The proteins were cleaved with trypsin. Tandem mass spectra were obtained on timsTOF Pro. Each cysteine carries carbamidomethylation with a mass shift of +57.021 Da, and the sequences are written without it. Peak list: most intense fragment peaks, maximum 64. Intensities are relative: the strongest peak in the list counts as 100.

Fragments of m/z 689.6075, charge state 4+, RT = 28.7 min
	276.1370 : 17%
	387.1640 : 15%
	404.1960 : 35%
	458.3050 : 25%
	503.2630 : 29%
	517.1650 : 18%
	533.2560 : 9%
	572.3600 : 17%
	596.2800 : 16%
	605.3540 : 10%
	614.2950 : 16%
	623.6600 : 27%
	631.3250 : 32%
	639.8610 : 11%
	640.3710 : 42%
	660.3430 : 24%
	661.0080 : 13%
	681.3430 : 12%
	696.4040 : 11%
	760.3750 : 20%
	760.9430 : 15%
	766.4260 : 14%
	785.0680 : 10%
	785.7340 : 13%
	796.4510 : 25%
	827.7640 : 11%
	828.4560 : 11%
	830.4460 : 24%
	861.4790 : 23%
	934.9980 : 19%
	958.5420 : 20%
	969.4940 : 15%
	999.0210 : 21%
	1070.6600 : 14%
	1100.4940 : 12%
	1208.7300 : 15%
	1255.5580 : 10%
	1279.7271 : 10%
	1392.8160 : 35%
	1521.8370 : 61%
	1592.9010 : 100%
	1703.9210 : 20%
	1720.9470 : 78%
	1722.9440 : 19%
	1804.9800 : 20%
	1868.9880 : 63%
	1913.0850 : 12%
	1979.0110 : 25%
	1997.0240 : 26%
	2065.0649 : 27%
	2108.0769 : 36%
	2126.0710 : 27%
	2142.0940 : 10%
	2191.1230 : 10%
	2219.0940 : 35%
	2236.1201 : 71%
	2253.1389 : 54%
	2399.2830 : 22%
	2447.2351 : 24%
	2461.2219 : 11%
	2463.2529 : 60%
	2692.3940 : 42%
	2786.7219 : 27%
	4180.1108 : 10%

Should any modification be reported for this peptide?
The answer is yes: oxidation on M8.

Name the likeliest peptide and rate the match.
FQQVQEQM[Oxidation]EAEIAHLKQENGILR
Probability correct: 99%
Lower-ranked matches: nothing close

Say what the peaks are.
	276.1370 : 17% b2
	387.1640 : 15% b3-NH3
	404.1960 : 35% b3
	458.3050 : 25% y4
	503.2630 : 29% b4
	517.1650 : 18% ?
	533.2560 : 9% ?
	572.3600 : 17% y5
	596.2800 : 16% ?
	605.3540 : 10% ?
	614.2950 : 16% b5-NH3
	623.6600 : 27% ?
	631.3250 : 32% b5
	639.8610 : 11% y11^2+
	640.3710 : 42% ?
	660.3430 : 24% ?
	661.0080 : 13% ?
	681.3430 : 12% ?
	696.4040 : 11% y12^2+
	760.3750 : 20% b6
	760.9430 : 15% y13^2+
	766.4260 : 14% ?
	785.0680 : 10% ?
	785.7340 : 13% ?
	796.4510 : 25% y14^2+
	827.7640 : 11% ?
	828.4560 : 11% ?
	830.4460 : 24% ?
	861.4790 : 23% ?
	934.9980 : 19% ?
	958.5420 : 20% ?
	969.4940 : 15% ?
	999.0210 : 21% ?
	1070.6600 : 14% y9
	1100.4940 : 12% ?
	1208.7300 : 15% ?
	1255.5580 : 10% ?
	1279.7271 : 10% ?
	1392.8160 : 35% ?
	1521.8370 : 61% ?
	1592.9010 : 100% ?
	1703.9210 : 20% y15-NH3
	1720.9470 : 78% y15
	1722.9440 : 19% ?
	1804.9800 : 20% ?
	1868.9880 : 63% ?
	1913.0850 : 12% ?
	1979.0110 : 25% y17-NH3
	1997.0240 : 26% ?
	2065.0649 : 27% ?
	2108.0769 : 36% y18-NH3
	2126.0710 : 27% ?
	2142.0940 : 10% ?
	2191.1230 : 10% ?
	2219.0940 : 35% ?
	2236.1201 : 71% y19-NH3
	2253.1389 : 54% y19
	2399.2830 : 22% ?
	2447.2351 : 24% ?
	2461.2219 : 11% ?
	2463.2529 : 60% y21-NH3
	2692.3940 : 42% ?
	2786.7219 : 27% ?
	4180.1108 : 10% ?

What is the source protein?
Kinectin (Ktn1, Q61595), residues 411 to 433.